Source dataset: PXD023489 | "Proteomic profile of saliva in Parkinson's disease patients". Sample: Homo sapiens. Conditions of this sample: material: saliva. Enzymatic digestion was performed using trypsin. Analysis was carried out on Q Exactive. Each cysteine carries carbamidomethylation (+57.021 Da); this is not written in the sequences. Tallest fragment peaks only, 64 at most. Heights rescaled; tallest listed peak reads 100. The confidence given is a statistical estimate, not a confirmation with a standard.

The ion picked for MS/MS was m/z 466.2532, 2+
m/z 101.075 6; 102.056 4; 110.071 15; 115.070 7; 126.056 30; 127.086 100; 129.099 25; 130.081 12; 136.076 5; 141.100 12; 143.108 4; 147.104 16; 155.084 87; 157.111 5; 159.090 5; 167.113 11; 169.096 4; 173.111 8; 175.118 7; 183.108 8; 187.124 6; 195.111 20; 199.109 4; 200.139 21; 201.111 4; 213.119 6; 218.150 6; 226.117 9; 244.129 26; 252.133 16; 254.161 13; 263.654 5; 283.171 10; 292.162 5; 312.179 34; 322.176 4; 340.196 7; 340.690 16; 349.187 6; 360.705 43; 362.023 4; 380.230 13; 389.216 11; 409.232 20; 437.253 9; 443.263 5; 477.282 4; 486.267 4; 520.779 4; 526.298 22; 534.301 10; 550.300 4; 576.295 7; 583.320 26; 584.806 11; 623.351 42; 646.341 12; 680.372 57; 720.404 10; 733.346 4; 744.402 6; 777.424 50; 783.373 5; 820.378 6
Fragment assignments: y6 526.298 | y6 2+ 263.654 | y7 +P 623.351 | y7 2+ 312.179 | y8 +G 680.372 | y8 2+ 340.690 | y9 +P 777.424 | y9 2+ 389.216 | b2 +GP 155.084 | b3 +P 252.133 | a2 127.086 | int. PA 169.096 | int. PP 195.111 | int. GPA 226.117 | int. PPGP 349.187
Proposed sequence: GPPGPPGPAGK (prob. 0.45)
Neutral mass: 930.492 Da